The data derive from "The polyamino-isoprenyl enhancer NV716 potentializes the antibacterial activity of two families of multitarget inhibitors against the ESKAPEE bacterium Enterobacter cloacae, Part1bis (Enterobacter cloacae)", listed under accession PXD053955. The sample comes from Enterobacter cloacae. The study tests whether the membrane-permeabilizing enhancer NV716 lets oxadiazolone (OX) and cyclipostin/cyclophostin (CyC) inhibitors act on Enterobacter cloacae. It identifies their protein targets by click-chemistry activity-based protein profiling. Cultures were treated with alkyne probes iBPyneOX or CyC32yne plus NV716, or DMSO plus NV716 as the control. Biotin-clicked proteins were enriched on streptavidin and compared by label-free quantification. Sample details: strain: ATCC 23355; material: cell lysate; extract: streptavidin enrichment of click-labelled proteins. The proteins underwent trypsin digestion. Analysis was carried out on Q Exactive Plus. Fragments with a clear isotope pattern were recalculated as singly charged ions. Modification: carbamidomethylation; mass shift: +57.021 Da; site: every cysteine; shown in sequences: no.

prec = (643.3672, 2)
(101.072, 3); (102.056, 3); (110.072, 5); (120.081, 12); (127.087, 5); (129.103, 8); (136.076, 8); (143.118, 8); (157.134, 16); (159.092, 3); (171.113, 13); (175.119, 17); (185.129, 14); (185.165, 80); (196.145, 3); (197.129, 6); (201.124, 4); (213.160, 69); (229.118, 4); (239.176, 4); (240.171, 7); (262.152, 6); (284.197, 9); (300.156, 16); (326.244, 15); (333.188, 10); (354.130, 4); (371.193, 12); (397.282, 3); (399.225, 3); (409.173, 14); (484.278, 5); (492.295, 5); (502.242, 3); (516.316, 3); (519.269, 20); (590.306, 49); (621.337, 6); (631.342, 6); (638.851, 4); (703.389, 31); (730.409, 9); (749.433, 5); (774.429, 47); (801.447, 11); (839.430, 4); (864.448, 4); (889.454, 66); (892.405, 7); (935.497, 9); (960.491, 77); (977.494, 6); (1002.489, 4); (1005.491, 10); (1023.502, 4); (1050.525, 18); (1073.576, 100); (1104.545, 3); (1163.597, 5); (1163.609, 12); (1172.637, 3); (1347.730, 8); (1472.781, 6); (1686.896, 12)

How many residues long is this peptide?
It has 12 residues.

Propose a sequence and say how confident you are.
* LVLADAIAWASR: 0.99

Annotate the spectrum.
| m/z | ion |
|---|---|
| 175.119 | y1 +R |
| 262.152 | y2 +S |
| 333.188 | y3 +A |
| 519.269 | y4 +W |
| 590.306 | y5 +A |
| 703.389 | y6 +I |
| 774.429 | y7 +A |
| 889.454 | y8 +D |
| 960.491 | y9 +A |
| 1073.576 | y10 +L |
| 1172.637 | y11 +V |
| 213.160 | b2 +LV |
| 326.244 | b3 +L |
| 397.282 | b4 +A |
| 502.242 | y4-NH3 |
| 185.165 | a2 |
| 157.134 | LA-CO internal |
| 185.129 | LA internal |
| 284.197 | VLA internal |
| 300.156 | LAD internal |
| 371.193 | LADA internal |
| 399.225 | VLAD internal |
| 159.092 | immonium W |

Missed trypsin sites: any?
There are none.

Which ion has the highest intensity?
At m/z 1073.576 the ion is y10, which denotes the last 10 residues (LADAIAWASR), charge 1+.

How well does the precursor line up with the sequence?
The calculated m/z is 643.3668, so the error is +0.6 ppm.

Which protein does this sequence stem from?
Leucyl aminopeptidase family protein (HWQ14_11430, A0A7H8UKQ6), residues 328 to 339.